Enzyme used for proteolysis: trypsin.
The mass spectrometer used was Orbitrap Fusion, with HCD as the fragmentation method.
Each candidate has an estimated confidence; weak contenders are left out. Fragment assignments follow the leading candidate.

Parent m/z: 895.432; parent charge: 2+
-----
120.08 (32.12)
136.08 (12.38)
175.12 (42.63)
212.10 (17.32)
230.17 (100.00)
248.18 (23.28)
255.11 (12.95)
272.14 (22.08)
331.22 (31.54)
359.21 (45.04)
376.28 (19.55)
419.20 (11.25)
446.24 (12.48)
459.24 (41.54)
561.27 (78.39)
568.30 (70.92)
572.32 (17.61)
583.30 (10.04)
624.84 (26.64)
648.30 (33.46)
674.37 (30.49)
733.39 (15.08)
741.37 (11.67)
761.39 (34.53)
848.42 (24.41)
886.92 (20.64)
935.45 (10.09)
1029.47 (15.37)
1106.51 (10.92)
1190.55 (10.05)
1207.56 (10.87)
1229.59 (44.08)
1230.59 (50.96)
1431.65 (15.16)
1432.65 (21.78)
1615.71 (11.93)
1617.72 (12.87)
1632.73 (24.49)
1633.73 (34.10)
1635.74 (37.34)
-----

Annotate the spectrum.
y1 at 175.12 | y4 at 583.30 | y6 at 741.37 | y9 at 1029.47 | y11 at 1229.59 | y13 at 1431.65 | b1 at 359.21 | b2 at 446.24 | b3 at 561.27 | b4 at 648.30 | b5 at 761.39 | b6 at 848.42 | b7 at 935.45 | b9 at 1106.51 | b10 at 1207.56 | y2-17 at 272.14 | y3-17 at 419.20 | a1 at 331.22 | a5 at 733.39 | precursor-17^2+ at 886.92 | immonium F at 120.08 | whole tag at 230.17 | y11 13C at 1230.59 | y13 13C at 1432.65

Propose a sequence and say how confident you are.
(tmt)-ESDSLSSNGTFFNR, confident, 99%

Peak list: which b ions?
b1, b2, b3, b4, b5, b6, b7, b9 and b10.

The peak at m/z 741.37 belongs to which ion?
m/z 741.37 is labelled y6, which refers to the last 6 residues (GTFFNR), charge 1+.

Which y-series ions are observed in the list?
y1, y4, y6, y9, y11 and y13.